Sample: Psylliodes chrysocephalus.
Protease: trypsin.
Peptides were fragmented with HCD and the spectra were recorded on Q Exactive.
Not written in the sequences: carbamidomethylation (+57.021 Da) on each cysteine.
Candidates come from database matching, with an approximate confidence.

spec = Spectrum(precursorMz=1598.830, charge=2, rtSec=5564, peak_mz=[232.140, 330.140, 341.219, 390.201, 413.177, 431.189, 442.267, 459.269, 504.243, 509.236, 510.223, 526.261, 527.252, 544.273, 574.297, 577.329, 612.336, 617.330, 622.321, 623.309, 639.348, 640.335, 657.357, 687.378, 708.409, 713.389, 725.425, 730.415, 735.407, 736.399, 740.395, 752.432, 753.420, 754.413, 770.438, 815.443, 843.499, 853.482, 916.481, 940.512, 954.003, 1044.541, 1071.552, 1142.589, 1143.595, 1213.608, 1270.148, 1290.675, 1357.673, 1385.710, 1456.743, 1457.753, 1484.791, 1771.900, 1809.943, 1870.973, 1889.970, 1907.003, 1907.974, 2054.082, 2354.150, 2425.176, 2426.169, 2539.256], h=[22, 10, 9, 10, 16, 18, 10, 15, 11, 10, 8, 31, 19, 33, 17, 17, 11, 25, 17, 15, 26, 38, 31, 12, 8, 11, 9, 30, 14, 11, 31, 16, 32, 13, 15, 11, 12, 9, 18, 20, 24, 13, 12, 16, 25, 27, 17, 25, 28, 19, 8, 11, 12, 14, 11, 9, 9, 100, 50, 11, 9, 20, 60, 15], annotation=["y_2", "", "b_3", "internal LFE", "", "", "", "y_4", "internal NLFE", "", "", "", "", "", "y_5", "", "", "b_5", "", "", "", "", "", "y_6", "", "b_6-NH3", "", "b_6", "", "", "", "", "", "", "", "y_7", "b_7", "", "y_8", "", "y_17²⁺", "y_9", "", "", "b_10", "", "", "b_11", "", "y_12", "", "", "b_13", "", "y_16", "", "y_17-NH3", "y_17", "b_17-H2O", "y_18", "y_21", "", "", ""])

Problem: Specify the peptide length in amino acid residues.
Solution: Its length is 28 residues.

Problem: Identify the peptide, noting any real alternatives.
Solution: INLFEILGDQFPPEVVNNLQTQIDQVGR (prob. 99%)